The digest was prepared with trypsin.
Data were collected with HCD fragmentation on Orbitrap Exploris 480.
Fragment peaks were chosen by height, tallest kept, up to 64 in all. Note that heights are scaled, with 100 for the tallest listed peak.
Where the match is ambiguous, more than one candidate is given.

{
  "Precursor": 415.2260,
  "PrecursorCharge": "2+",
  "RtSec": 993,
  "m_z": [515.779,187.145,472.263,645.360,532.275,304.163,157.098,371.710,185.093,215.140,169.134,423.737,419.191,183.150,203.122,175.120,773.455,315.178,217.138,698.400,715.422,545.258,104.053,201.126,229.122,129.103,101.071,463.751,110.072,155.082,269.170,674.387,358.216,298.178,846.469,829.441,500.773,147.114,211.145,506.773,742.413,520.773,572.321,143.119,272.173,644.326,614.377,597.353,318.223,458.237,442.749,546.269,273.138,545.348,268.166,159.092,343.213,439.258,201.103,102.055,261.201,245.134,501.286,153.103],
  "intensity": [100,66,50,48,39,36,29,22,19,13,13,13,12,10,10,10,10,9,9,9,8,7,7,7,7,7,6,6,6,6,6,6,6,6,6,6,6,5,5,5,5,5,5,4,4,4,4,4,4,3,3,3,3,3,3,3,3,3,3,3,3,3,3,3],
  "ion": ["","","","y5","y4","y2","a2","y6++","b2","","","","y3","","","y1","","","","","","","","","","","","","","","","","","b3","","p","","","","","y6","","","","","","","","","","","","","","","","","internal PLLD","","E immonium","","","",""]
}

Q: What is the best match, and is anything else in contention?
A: SPLLDER (0.99)

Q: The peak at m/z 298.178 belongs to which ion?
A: The peak at m/z 298.178 comes from b3, that is, the first 3 residues (SPL), charge 1+.